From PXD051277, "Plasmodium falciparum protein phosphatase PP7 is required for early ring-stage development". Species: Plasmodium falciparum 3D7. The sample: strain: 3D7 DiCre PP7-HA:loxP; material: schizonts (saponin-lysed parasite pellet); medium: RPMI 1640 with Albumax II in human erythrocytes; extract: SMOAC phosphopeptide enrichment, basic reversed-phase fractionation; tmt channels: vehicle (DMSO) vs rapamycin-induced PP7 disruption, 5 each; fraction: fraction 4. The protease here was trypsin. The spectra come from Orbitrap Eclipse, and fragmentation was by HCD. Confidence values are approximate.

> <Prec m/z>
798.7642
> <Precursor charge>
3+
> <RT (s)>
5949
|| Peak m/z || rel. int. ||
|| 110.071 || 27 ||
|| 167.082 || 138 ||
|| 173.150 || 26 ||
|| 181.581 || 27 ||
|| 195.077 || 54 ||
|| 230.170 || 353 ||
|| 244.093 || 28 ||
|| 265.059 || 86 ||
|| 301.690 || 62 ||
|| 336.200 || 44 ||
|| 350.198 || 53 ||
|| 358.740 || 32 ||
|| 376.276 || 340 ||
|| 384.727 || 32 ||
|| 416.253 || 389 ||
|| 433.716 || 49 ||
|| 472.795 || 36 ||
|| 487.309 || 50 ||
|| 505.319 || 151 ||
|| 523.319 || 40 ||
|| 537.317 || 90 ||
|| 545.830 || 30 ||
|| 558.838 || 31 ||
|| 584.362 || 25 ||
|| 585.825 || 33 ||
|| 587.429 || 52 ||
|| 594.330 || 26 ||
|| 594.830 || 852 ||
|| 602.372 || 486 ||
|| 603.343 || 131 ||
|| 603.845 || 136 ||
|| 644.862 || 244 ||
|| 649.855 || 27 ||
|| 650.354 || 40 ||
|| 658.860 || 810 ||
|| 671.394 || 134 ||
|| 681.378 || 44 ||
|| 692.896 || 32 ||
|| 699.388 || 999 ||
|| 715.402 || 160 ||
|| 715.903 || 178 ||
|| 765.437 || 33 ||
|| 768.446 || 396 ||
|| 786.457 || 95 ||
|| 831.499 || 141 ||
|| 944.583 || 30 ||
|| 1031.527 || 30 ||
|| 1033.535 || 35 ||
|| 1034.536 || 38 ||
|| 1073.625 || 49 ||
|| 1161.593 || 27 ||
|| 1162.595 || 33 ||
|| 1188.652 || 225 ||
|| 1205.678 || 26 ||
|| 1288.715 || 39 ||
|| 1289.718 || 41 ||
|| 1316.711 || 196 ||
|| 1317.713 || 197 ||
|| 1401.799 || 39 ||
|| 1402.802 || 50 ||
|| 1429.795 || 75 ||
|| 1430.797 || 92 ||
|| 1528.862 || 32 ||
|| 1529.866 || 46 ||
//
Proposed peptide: (+229.16)-K(+229.16)EDLEDQIVPS(+79.97)PEK(+229.16) [99%]
Calculated mass: 2393.2700 Da
Precursor error: +0.3 ppm
Matched intensity: 72%
Bond coverage: 12 of 13
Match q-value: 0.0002
Protein: Kinetochore protein NUF2, putative (PF3D7_0316500, O77390)
Position in protein: 248-261
Taxon: Plasmodium falciparum
Precursor neutral mass: 2393.271 Da
Stretches of unproven order: P10-S11
Marked peaks: 594.830 is b6 2+, 658.860 is b7 2+, 602.372 is y3, 768.446 is y5-H3PO4, 416.253 is b3 2+, 230.170 is intact tag, 376.276 is y1, 1188.652 is b6, 1317.713 is b7 13C, 1316.711 is b7, 715.903 is b8 2+ 13C, 715.402 is b8 2+, 505.319 is y2, 831.499 is b3, 671.394 is y4-H3PO4, 1430.797 is b8 13C, 537.317 is b5 2+, 265.059 is internal PS(+79.97), 1429.795 is b8, 301.690 is y3 2+, 587.429 is b1, 1402.802 is a8 13C, 487.309 is y2-H2O, 1073.625 is b5, 433.716 is y5 2+, 1529.866 is b9 13C, 336.200 is y4-H3PO4 2+, 1289.718 is a7 13C, 650.354 is b7-H2O 2+ 13C, 1288.715 is a7, 1401.799 is a8, 472.795 is b4 2+, 585.825 is b6-H2O 2+, 384.727 is y5-H3PO4 2+, 358.740 is b2 2+, 1528.862 is b9, 944.583 is b4, 244.093 is internal DQ, 649.855 is b7-H2O 2+, 584.362 is y3-H2O